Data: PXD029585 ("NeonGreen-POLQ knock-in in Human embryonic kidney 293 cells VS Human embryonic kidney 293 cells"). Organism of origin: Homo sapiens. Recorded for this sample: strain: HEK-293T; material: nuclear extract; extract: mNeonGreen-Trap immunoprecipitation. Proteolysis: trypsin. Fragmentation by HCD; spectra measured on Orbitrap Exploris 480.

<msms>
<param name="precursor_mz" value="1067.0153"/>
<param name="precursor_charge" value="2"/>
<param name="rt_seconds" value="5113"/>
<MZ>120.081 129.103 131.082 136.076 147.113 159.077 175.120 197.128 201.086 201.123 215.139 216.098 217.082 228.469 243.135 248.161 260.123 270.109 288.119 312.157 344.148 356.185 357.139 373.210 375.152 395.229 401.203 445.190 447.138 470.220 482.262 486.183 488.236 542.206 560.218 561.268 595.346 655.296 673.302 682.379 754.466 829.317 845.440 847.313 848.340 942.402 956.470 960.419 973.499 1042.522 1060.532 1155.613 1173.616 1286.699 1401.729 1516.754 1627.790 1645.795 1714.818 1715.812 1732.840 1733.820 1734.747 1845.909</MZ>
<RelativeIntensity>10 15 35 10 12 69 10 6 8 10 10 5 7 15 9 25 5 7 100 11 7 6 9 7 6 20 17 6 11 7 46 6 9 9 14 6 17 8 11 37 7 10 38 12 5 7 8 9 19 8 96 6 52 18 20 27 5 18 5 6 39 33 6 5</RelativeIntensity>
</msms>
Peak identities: y1 +K 147.113; y2 +T 248.161; y3 +F 395.229; y4 +S 482.262; y5 +L 595.346; y6 +S 682.379; y7 +Y 845.440; y8 +Q 973.499; y9 +S 1060.532; y10 +L 1173.616; y11 +L 1286.699; y12 +D 1401.729; y13 +D 1516.754; y14 +E 1645.795; y15 +S 1732.840; y16 +L 1845.909; b2 +SA 159.077; b3 +E 288.119; b4 +L 401.203; b5 +S 488.236; b9 960.419; y1-H2O 129.103; y8-NH3 956.470; y9-H2O 1042.522; y10-H2O 1155.613; y14-H2O 1627.790; y15-H2O 1714.818; y15-NH3 1715.812; b3-H2O 270.109; b5-H2O 470.220; b8-H2O 829.317; b9-H2O 942.402; a2 131.082; a3 260.123; a4 373.210; internal-AE 201.086; internal-LS 201.123; internal-EL-CO 215.139; internal-SQ 216.098; internal-SE 217.082; internal-EL 243.135; internal-DDL 344.148; internal-LSED 445.190; internal-SEDD 447.138; immonium F 120.081; immonium Y 136.076
Ranking:
#1 SAELSEDDLLSQYSLSFTK	0.99
Chemical formula: C93H145N21O36; Protein: Exonuclease 1 (EXO1, Q9UQ84); Residues: 422-440